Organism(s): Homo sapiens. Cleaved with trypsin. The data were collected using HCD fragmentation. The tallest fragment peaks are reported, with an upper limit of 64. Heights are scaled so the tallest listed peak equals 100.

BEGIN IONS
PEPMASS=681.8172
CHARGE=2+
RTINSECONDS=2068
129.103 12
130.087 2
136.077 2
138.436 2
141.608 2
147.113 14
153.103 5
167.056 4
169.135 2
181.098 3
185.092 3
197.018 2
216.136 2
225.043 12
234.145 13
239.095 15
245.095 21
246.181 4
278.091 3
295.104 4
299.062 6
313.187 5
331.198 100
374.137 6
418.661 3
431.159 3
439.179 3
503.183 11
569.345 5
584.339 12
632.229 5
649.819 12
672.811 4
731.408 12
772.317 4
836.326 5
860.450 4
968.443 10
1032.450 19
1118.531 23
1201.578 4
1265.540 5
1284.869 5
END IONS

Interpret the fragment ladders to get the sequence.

The 2+ precursor at m/z 681.8172 corresponds to a neutral mass of 1361.620 Da.

From a start of water plus a proton (19.018), the y ions read from the C-terminal end:
y1 147.113: +128.095 = K
y2 234.145: +87.032 = S
y3 331.198: +97.053 = P
y 584.339: +253.141 = a gap that fits P + R (order open)
y 731.408: +147.069 = F
y 860.450: +129.042 = E
y 1118.531: +258.081 = tentatively E + E
From: last y ion; to: whole peptide (MH+); difference: 244.10 = a gap that fits M(+15.99) + P (order open)

b series, N-terminal residue first, counted from a proton (1.007):
b2 245.095: +244.088 = a gap that fits D + E, or M(+15.99) + P (order open)
b3 374.137: +129.042 = E
b4 503.183: +129.046 = E
b5 632.229: +129.046 = E
b7 836.326: +204.097 = a gap that fits F + G (order open)
b9 1032.450: +196.124 = a gap that fits P + V (order open)
The gap from the last b ion to the whole peptide (MH+, less water) is 312.17, which corresponds to residues not identified by this step

The complement of y 584.339 lies 57.03 from b 836.326: G

These steps get as far as (244.088 Da)EEEFG(196.124 Da)PSK, leaving the gaps open.

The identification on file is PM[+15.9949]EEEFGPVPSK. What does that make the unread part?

- PM[+15.9949]: calculated 244.088, observed 244.088
- PV: calculated 196.121, observed 196.124
Total: 1361.617 Da calculated, 1361.620 Da from the precursor.

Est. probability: 99%
Annotated peaks: y1-H2O 129.103, y1-NH3 130.087, y1 147.113, b2-CH4SO 181.098, PS internal 185.092, y2-H2O 216.136, y2 234.145, b2 245.095, y3-H2O 313.187, y3 331.198, b3 374.137, b4 503.183, y6 584.339, b5 632.229, parent-CH4SO^2 649.819, parent-H2O^2 672.811, y7 731.408, b7-CH4SO 772.317, b7 836.326, y8 860.450, b9-CH4SO 968.443, b9 1032.450, y10 1118.531, y11-CH4SO 1201.578